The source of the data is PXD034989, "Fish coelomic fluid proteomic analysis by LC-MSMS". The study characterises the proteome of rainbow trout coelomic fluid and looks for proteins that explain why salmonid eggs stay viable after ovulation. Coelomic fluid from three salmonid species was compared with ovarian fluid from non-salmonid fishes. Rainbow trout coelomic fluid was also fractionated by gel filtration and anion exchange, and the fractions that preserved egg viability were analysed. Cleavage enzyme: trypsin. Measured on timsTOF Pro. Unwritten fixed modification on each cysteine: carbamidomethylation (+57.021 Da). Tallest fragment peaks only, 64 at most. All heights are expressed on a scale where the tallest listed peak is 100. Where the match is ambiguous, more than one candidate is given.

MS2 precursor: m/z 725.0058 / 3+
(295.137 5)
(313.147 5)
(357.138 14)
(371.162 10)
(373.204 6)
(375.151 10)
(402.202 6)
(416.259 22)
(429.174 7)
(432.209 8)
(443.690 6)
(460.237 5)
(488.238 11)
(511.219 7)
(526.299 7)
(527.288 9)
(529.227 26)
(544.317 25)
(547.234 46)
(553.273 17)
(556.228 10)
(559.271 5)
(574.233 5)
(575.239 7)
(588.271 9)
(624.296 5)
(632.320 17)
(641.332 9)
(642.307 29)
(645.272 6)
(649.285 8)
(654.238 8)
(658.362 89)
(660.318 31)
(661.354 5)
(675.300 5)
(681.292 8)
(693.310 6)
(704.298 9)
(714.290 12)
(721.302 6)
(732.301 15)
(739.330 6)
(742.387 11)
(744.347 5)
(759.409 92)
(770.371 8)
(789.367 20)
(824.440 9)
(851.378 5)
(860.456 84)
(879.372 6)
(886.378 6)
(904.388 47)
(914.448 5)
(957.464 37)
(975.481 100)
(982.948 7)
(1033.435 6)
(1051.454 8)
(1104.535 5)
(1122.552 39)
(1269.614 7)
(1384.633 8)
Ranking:
#1 TASATDIEDFFDTTNQQIR | high, 99%
Formula: C92H141N25O36
Monoisotopic mass: 2171.9971 Da
Error: -0.7 ppm
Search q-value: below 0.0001
Order not fixed by the main ion series: T1-T5, Q17-R19
Fragment annotation:
| m/z | ion |
|---|---|
| 416.259 | y_3 +QIR |
| 544.317 | y_4 +Q |
| 658.362 | y_5 +N |
| 759.409 | y_6 +T |
| 860.456 | y_7 +T |
| 975.481 | y_8 +D |
| 488.238 | y_8(2+) |
| 1122.552 | y_9 +F |
| 1269.614 | y_10 +F |
| 1384.633 | y_11 +D |
| 432.209 | b_5 |
| 547.234 | b_6 +D |
| 660.318 | b_7 +I |
| 789.367 | b_8 +E |
| 904.388 | b_9 +D |
| 1051.454 | b_10 +F |
| 527.288 | y_4-NH3 |
| 641.332 | y_5-NH3 |
| 742.387 | y_6-NH3 |
| 1104.535 | y_9-H2O |
| 553.273 | y_9-NH3(2+) |
| 313.147 | b_4-H2O |
| 529.227 | b_6-H2O |
| 642.307 | b_7-H2O |
| 886.378 | b_9-H2O |
| 1033.435 | b_10-H2O |
| 632.320 | a_7 |
| 375.151 | int. SATD |
| 511.219 | int. FFDT |